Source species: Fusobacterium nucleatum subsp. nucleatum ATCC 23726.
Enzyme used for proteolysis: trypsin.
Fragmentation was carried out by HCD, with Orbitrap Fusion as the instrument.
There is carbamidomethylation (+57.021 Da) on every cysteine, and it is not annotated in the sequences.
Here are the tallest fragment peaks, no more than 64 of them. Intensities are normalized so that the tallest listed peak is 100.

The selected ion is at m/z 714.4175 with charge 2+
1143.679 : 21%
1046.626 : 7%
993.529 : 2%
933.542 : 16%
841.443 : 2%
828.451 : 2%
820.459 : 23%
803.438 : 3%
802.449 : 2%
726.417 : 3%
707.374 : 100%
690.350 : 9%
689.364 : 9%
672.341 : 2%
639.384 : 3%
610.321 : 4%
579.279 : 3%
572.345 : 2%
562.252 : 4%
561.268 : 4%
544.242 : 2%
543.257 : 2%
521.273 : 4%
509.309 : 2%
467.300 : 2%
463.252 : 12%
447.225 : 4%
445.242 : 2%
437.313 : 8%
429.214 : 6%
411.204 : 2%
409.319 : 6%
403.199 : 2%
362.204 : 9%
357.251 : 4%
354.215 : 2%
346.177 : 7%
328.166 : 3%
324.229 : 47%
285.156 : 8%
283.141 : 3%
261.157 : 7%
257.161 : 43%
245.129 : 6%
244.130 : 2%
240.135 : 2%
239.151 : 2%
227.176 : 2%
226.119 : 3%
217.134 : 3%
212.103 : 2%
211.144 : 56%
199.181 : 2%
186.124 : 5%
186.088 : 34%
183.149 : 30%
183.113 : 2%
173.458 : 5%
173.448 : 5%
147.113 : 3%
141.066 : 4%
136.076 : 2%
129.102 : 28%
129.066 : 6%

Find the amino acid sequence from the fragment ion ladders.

The precursor ion (m/z 714.4175, charge 2+) has a neutral mass of 1426.820 Da.

y series | from C-terminus | start H2O + H+ (19.018):
y1 147.113: +128.095 = K
y2 261.157: +114.044 = N
y3 362.204: +101.047 = T
y4 463.252: +101.048 = T
y5 610.321: +147.069 = F
y6 707.374: +97.053 = P
y7 820.459: +113.085 = L/I
y8 933.542: +113.083 = L/I
y9 1046.626: +113.084 = L/I
y10 1143.679: +97.053 = P
MH+ - last y ion: 284.15 = a gap that fits Q + R (order open)

b series read N-terminus first; origin at a proton (1.007):
b(n) 129.066: +128.059 = a gap that fits Q, or A + G (order open)
b(n) 186.088: +57.022 = G
b(n) 285.156: +99.068 = V

What the steps support is <128.059>GVPLLLPFTTNK; they leave the rest open. Leu and Ile weigh the same, so both are written L.

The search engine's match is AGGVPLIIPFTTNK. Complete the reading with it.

- AG: calculated 128.059, observed 128.059
Its calculated mass is 1426.818 Da, and the precursor gives 1426.820.

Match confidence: 0.99
Explained peaks: 129.066 [b2] | 129.102 [y1-H2O] | 147.113 [y1] | 183.149 [internal PL-CO] | 186.088 [b3] | 199.181 [internal LI-CO] | 211.144 [internal PL] | 217.134 [internal PF-CO] | 227.176 [internal LI] | 244.130 [y2-NH3] | 245.129 [internal PF] | 257.161 [a4] | 261.157 [y2] | 285.156 [b4] | 324.229 [internal PLI] | 328.166 [internal PFT-H2O] | 346.177 [internal PFT] | 362.204 [y3] | 437.313 [internal PLII] | 445.242 [y4-H2O] | 447.225 [internal PFTT] | 463.252 [y4] | 561.268 [internal PFTTN] | 572.345 [y10²⁺] | 610.321 [y5] | 689.364 [y6-H2O] | 690.350 [y6-NH3] | 707.374 [y6] | 802.449 [y7-H2O] | 803.438 [y7-NH3] | 820.459 [y7] | 933.542 [y8] | 1046.626 [y9] | 1143.679 [y10]